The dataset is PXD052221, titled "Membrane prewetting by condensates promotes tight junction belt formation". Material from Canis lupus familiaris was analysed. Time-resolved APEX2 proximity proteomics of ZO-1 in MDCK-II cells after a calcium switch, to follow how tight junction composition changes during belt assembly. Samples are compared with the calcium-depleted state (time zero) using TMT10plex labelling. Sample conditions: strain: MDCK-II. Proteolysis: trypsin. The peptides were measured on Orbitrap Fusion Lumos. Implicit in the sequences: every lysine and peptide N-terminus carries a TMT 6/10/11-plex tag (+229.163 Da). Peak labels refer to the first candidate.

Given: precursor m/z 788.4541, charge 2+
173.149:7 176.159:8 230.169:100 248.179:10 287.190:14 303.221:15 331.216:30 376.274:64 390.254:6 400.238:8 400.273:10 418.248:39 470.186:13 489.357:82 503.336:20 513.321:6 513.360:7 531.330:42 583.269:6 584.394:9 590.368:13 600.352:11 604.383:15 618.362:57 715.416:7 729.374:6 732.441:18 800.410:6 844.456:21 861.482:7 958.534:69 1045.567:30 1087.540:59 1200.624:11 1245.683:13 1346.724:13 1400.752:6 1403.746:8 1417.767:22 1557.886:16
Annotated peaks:
376.27	y1
489.36	y2
604.38	y3
732.44	y4
861.48	y5
958.53	y6
1045.57	y7
1245.68	y9
331.22	b1
418.25	b2
531.33	b3
618.36	b4
715.42	b5
844.46	b6
1087.54	b8
1200.62	b9
400.24	b2-H2O
513.32	b3-H2O
600.35	b4-H2O
303.22	a1
390.25	a2
503.34	a3
590.37	a4
470.19	PEQD internal
583.27	PEQDI internal
230.17	cleaved tag
Proposed peptides: {"TSLSPEQDIK": 0.99}
Mods: only the fixed ones; Elemental formula: C63[13C]8H120N14[15N]2O23; Monoisotopic mass: 1574.8921 Da; Matched intensity: 84%; Cleavages seen: 9 of 9; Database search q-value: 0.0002; Protein: Acyl-CoA thioesterase 9 (ACOT9, A0A8C0N8K0); Organism: Canis lupus; Precursor neutral mass: 1574.894 Da; Order not fixed by the main ion series: none